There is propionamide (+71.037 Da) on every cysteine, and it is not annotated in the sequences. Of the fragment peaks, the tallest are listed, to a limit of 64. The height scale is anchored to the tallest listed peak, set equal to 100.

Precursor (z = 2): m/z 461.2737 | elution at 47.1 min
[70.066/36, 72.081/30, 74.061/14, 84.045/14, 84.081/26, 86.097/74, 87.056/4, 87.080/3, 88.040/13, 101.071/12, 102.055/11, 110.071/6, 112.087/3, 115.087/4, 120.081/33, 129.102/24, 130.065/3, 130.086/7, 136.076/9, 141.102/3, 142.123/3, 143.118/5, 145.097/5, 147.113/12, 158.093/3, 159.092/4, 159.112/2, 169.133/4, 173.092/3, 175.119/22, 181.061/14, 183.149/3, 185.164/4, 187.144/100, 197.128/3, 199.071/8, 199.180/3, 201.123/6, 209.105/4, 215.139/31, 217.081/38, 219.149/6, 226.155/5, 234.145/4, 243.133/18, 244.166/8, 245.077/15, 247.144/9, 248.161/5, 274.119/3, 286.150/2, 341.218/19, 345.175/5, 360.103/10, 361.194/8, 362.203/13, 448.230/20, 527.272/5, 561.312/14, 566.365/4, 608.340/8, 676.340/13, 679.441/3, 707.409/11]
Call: TIVFVNTK (confidence 98%)
Modifications: none; Theoretical neutral mass: 920.5331 Da; Precursor error: -0.3 ppm; Matched intensity: 51%; Measured neutral mass: 920.533 Da; Residues the ladder does not order: T1-I2, F4-V5
Ion assignments: 72.081 [V immonium], 74.061 [a_1], 84.081 [K-NH3 immonium], 86.097 [L/I immonium], 87.056 [N immonium], 120.081 [F immonium], 129.102 [y_1-H2O], 130.086 [y_1-NH3], 147.113 [y_1], 187.144 [a_2], 197.128 [b_2-H2O], 215.139 [b_2], 219.149 [internal VF-CO], 247.144 [internal VF], 248.161 [y_2], 345.175 [y_3-NH3], 362.203 [y_3], 608.340 [y_5], 707.409 [y_6]

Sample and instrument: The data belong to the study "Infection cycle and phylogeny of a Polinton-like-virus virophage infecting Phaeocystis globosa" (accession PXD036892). Digestion protease: trypsin. For these spectra the fragmentation method was HCD.